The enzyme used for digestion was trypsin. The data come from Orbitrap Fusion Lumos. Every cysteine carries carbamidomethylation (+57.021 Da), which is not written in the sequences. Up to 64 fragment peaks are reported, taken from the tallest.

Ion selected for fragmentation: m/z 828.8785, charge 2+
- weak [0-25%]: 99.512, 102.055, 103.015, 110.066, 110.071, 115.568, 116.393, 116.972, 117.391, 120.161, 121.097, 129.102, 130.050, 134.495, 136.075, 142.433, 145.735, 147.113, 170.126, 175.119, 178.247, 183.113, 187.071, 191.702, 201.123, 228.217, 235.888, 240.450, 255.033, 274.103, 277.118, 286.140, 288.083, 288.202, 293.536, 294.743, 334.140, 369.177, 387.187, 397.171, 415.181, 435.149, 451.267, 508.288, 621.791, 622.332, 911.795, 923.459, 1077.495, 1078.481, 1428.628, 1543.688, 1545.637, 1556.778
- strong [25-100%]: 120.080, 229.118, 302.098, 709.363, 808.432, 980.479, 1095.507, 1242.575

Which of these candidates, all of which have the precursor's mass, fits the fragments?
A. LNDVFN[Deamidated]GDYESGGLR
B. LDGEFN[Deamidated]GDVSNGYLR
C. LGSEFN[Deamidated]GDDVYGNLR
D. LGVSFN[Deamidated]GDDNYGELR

(B)

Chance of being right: 0.99
Marked peaks: immonium E (102.055) | immonium F (120.080) | immonium Y (136.075) | y1 (175.119) | int(GE) (187.071) | a2 (201.123) | b2 (229.118) | int(EF) (277.118) | b3 (286.140) | int(N[Deamidated]GD) (288.083) | y2 (288.202) | int(DGE) (302.098) | int(GEF) (334.140) | a4 (387.187) | b4-H2O (397.171) | b4 (415.181) | int(FN[Deamidated]GD) (435.149) | y3 (451.267) | y4 (508.288) | y11++ (621.791) | y5 (622.332) | y6 (709.363) | y7 (808.432) | y8 (923.459) | y9 (980.479) | y10-H2O (1077.495) | y10-NH3 (1078.481) | y10 (1095.507) | y11 (1242.575) | y13 (1428.628)